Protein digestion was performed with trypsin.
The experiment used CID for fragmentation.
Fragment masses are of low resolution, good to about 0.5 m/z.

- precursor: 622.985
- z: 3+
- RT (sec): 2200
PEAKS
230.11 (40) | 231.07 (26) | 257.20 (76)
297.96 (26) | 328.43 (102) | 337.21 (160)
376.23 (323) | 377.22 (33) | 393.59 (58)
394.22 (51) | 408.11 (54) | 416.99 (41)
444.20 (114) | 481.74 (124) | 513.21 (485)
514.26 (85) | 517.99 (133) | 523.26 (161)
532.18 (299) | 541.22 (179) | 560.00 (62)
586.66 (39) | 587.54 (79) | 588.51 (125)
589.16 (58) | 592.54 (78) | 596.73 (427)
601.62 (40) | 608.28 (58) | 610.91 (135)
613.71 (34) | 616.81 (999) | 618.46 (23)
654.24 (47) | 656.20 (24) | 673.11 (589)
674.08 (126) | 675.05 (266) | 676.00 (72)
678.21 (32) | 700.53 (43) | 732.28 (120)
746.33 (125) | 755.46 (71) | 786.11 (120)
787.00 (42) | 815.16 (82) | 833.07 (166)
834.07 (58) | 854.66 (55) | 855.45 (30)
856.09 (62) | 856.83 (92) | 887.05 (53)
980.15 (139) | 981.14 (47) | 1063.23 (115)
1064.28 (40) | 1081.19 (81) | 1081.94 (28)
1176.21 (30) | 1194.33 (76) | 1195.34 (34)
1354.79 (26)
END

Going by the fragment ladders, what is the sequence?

Charge 3+ and m/z 622.985 put the neutral mass of the precursor at 1865.933 Da.

y ladder (C-terminus first), start = water + proton (19.018):
y1 376.23: +357.21 = K(+229.16)
y2 513.21: +136.98 = H
y3 673.11: +159.90 = C(+57.02)
y4 786.11: +113.00 = L/I
From the final y ion to the whole peptide (MH+): 1080.83 = a gap (residues unknown)

From the N-terminus, the b series, with one proton (1.007) as its origin:
b ion 560.00: +558.99 = a gap (residues unknown)
b ion 675.05: +115.05 = D
b ion 732.28: +57.23 = G
b ion 833.07: +100.79 = T
b ion 980.15: +147.08 = F
b ion 1081.19: +101.04 = T
b ion 1194.33: +113.14 = L/I
Last b ion to whole peptide (MH+, less water): 654.60 = a gap (residues unknown)

From these steps alone: [gap 558.99]DGTFTLC[Carbamidomethyl]HK[TMT6plex]. L is written for L/I.

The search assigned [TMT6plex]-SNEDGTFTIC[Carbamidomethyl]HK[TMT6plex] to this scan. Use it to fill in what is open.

[TMT6plex]-SNE weighs 559.280, for the gap of 558.99.
Its calculated mass is 1865.935 Da, and the precursor gives 1865.933.

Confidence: high
Peak annotations:
616.81 precursor-H2O+++
673.11 y3
513.21 y2
596.73 y8++
376.23 y1
532.18 b8-H2O++ or a3
675.05 b4
541.22 b8++
833.07 b6
337.21 y3++
980.15 b7
517.99 y6++
674.08 y3 isotope
746.33 b11++
481.74 b7-H2O++
786.11 y4
732.28 b5
1063.23 b8-H2O
444.20 y5++
514.26 y2 isotope
815.16 b6-H2O
1081.19 b8
1194.33 b9
676.00 b4 isotope
560.00 b3
393.59 y4++
834.07 b6 isotope
408.11 b6-H2O++
654.24 y9++
981.14 b7 isotope
787.00 y4 isotope
416.99 b6++
1195.34 b9 isotope
377.22 y1 isotope
656.20 y3-NH3